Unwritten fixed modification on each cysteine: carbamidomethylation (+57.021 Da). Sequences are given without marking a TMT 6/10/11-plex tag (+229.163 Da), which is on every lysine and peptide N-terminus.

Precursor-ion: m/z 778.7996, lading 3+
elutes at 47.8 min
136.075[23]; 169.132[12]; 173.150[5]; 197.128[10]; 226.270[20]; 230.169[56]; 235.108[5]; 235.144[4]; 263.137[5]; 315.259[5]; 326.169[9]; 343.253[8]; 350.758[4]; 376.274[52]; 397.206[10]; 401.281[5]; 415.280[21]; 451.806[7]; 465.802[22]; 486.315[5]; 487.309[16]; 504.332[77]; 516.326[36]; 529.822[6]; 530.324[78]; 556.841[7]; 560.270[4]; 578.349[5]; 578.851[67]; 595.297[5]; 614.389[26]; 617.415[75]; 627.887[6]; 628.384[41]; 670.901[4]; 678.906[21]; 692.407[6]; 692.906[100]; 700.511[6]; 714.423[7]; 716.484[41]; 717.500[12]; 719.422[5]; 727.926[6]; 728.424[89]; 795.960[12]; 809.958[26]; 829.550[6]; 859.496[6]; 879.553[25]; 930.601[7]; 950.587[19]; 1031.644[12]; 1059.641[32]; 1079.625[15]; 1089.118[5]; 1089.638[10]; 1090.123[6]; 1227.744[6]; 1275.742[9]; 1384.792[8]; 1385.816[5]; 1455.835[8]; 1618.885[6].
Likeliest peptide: LKETEPVEAYVIQK (confidence 99%)
Elemental formula: C99[13C]12H183N20[15N]3O30; Error: -1.9 ppm; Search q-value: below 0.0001; Protein match: Microtubule-associated protein 1B (MAP1B, P46821); Precursor neutral mass: 2333.377 Da; Order not shown by the fragments: none
Annotated peaks:
136.08	Imm-Y
169.13	int. PV-CO
197.13	int. PV
230.17	intact tag
235.11	int. AY
235.14	int. YV-CO
263.14	int. YV
315.26	a1
326.17	int. EPV
343.25	b1
350.76	b2 2+
376.27	y1
397.21	int. PVEA
415.28	b3 2+
465.80	b4 2+
487.31	y2-NH3
504.33	y2
530.32	b5 2+
560.27	int. PVEAY
578.85	b6 2+
617.42	y3
628.38	b7 2+
692.91	b8 2+
700.51	b2
716.48	y4
719.42	b9-H2O 2+
728.42	b9 2+
809.96	b10 2+
829.55	b3
859.50	b11 2+
879.55	y5
930.60	b4
950.59	y6
1031.64	a5
1059.64	b5
1079.63	y7
1275.74	y9
1384.79	b8
1455.84	b9
1618.89	b10

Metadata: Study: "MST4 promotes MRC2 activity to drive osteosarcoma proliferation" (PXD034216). Material from Homo sapiens was analysed. Recorded for this sample: strain: SaOS-2; material: osteosarcoma cells; tmt mix: MST4 overexpression and empty vector control, three replicates each. The digesting enzyme was trypsin. Fragmentation by HCD; spectra measured on Orbitrap Fusion.